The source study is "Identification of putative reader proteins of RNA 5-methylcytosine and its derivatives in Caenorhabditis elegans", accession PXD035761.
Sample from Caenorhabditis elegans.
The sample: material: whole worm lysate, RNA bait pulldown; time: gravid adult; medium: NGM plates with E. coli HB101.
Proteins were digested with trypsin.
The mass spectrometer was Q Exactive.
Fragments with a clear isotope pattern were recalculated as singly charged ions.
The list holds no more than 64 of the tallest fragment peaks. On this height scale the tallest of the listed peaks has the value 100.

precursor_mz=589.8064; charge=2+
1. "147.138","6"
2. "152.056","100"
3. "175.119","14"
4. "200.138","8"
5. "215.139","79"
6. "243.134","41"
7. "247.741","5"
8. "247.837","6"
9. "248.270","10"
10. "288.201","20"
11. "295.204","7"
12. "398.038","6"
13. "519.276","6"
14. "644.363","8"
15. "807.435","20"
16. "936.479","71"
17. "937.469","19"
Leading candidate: LEEYQVELR
Estimated confidence: almost certain
Modified residues: none | Elemental formula: C52H83N13O18 | Calculated monoisotopic mass: 1177.5979 Da | Share of listed intensity explained: 59% | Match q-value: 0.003 | Protein match: Torsin-like protein (ooc-5, Q95NU5) | Position in protein: 152-160 | Taxon: Caenorhabditis elegans
Marked peaks: y1 = 175.119, a2 = 215.139, b2 = 243.134, y2 = 288.201, y5 = 644.363, y6 = 807.435, y7 = 936.479